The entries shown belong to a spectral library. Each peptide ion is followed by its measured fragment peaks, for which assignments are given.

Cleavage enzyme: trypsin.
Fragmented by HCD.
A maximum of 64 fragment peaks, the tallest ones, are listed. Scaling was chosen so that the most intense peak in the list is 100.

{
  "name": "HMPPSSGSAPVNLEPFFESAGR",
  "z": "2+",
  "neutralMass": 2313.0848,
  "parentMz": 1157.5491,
  "ms2": [[169.13, 12, "internal PV-28"], [175.12, 23, "y1"], [176.08, 8], [185.09, 10, "internal PS"], [193.11, 100], [195.11, 12, "internal PP"], [197.13, 8, "internal PV"], [215.11, 6, "y2-17"], [217.13, 6, "internal PF-28"], [232.14, 7, "y2"], [241.11, 12, "a2"], [242.15, 10], [244.09, 6], [245.13, 9, "internal PF"], [254.11, 8], [269.11, 44, "b2"], [282.14, 20, "internal PPS"], [284.20, 9], [303.18, 11, "y3"], [311.17, 19, "internal PVN"], [341.22, 6], [369.18, 11, "internal PPSS"], [383.26, 6], [384.27, 10], [390.21, 26, "y4"], [392.20, 7, "internal PFF"], [426.20, 10, "internal PPSSG"], [451.19, 8], [469.20, 9], [485.23, 7], [495.22, 10], [497.35, 7], [513.23, 12, "internal PPSSGS"], [519.25, 10, "y5"], [521.25, 6], [538.26, 7], [553.30, 7, "internal PVNLE"], [556.27, 31], [566.26, 13], [584.27, 23], [638.31, 6, "b13^2"], [649.29, 6, "y6-17"], [666.32, 10, "y6"], [893.42, 11, "y8-17"], [894.43, 12], [910.44, 87, "y8"], [1021.48, 6, "y9-18"], [1023.50, 38, "y20^2"], [1039.49, 17, "y9"], [1136.55, 10], [1152.56, 15, "y10"], [1266.61, 18, "y11"], [1462.73, 72, "y13"], [1533.76, 8, "y14"], [1534.76, 9, "y14 isotope"], [1620.79, 8, "y15"], [1677.82, 12, "y16"], [1764.82, 6], [1765.86, 8], [1851.88, 15, "y18"], [1948.93, 12, "y19"], [1949.93, 16, "y19 isotope"], [2046.02, 24], [2046.99, 24]]
}
Match confidence: 0.99

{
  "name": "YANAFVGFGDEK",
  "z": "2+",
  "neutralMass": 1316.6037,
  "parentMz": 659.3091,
  "ms2": [[91.05, 9], [96.04, 2], [96.95, 5], [96.96, 5], [101.07, 7], [102.06, 10, "immonium E"], [103.96, 2], [104.02, 2], [110.07, 14], [112.09, 3], [116.07, 3], [119.05, 6], [120.08, 37, "immonium F"], [127.09, 12], [129.07, 4], [129.10, 15, "y1-18"], [130.09, 6, "y1-17"], [136.07, 4], [136.08, 100, "immonium Y"], [141.07, 2], [141.10, 3], [147.11, 6, "y1"], [156.08, 3], [158.09, 12, "internal AN-28"], [159.08, 3], [159.09, 3], [169.10, 3], [171.11, 2], [173.06, 4, "internal GD"], [175.12, 12], [177.10, 2, "internal GF-28"], [181.10, 4], [185.17, 2], [186.09, 6, "internal AN"], [189.09, 3], [197.13, 2], [199.07, 3], [205.10, 5, "internal GF"], [207.11, 23, "a2"], [209.09, 3], [219.11, 4, "internal AF"], [219.15, 5, "internal FV-28"], [226.12, 3], [235.11, 7, "b2"], [240.13, 5], [240.17, 7], [246.56, 3], [247.14, 3, "internal FV"], [257.13, 3, "internal ANA"], [258.14, 10, "y2-18"], [271.10, 3], [272.17, 4], [276.15, 9, "y2"], [288.20, 3], [294.64, 2], [333.15, 5, "internal NAF"], [349.15, 4, "b3"], [409.11, 3], [448.20, 7, "y4"], [652.29, 9, "y6"], [747.36, 3], [751.35, 3, "y7"], [987.89, 2], [1200.38, 3]]
}
Match confidence: 0.99